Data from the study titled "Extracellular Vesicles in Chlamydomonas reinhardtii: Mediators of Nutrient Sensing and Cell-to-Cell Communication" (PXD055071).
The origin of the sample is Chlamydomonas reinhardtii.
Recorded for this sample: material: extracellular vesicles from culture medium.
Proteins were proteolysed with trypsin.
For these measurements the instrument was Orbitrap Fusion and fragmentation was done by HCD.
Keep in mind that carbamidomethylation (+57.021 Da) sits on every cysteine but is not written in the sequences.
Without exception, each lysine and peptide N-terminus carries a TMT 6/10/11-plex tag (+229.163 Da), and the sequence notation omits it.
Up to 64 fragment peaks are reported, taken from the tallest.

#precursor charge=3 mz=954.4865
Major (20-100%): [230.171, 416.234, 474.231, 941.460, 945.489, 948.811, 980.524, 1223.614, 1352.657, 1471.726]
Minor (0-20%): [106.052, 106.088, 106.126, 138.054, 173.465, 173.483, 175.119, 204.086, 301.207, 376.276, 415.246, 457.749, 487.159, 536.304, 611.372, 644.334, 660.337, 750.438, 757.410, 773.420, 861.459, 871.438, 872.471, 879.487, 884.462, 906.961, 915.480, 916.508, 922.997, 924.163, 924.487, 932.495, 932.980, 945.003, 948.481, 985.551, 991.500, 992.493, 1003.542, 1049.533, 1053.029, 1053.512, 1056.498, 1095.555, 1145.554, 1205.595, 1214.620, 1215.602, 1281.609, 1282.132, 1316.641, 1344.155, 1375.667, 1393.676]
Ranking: {"ADPMLYEACKEDTETLCK": "high, 99%"}
Mods: only the fixed ones; Calculated mass: 2860.4265 Da; Share of listed intensity explained: 44%; Bond coverage: 12 of 17; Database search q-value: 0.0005; Stretches of unproven order: P3-M4, Y6-E7, C9-E11, T15-L16
Explained peaks: 416.234 = b2+ | 1223.614 = y16++ | 230.171 = cleaved tag | 941.460 = b12++ | 980.524 = y6+ | 948.811 = p-NH3+++ | 376.276 = y1+ | 1214.620 = y16-H2O++ | 906.961 = y11++ | 757.410 = b5+ | 861.459 = y5-H2O+ | 1095.555 = y7+ | 1053.029 = y13++ | 536.304 = y2+ | 948.481 = p-H2O+++ | 750.438 = y4+ | 301.207 = b1+ | 1049.533 = b7+ | 879.487 = y5+ | 1056.498 = b14++ | 644.334 = b4+ | 871.438 = y10++
Another precursor seems to contribute: GQPVYSAASDSTPCGGDLVISVPSDR, 3+, precursor 955.47. Ions: 175.119 = y1+ | 474.231 = y4+ | 611.372 = b4+ | 773.420 = y7+ | 1003.542 = b8+ | 1205.595 = b10+ | 1393.676 = b12+ | 1471.726 = y14+